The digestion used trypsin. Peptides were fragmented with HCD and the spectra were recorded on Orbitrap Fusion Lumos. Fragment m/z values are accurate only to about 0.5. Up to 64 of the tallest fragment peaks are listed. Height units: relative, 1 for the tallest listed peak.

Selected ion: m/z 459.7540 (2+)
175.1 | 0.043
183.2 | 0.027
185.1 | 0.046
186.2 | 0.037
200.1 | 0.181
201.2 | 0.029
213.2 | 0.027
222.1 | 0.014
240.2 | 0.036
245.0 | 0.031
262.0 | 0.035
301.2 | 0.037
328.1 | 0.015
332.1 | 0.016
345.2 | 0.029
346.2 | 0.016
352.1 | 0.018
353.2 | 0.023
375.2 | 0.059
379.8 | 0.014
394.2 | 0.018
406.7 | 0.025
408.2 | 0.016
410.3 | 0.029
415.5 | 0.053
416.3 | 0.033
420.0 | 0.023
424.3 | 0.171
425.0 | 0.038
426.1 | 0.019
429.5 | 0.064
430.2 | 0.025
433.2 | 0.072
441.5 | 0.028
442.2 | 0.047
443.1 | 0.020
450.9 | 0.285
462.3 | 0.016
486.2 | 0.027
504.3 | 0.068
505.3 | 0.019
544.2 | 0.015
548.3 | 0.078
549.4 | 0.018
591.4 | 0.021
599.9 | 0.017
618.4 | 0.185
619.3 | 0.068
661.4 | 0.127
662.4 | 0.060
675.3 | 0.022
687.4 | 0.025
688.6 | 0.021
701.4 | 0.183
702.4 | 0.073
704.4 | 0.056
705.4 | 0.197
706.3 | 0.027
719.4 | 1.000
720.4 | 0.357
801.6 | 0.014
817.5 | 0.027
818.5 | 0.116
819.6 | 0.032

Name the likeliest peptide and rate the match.
AKTNEISR
Confidence in the match: secure, 99%
Runners-up: none close

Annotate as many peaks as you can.
719.4 = y6, 720.4 = y6 M+1, 450.9 = precursor-H2O++, 618.4 = y5, 701.4 = y6-H2O, 200.1 = b2, 424.3 = y7++, 504.3 = y4, 619.3 = y5 M+1, 375.2 = y3, 175.1 = y1, 301.2 = b3, 183.2 = b2-NH3, 505.3 = y4 M+1

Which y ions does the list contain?
y1, y3, y4, y5, y6 and y7.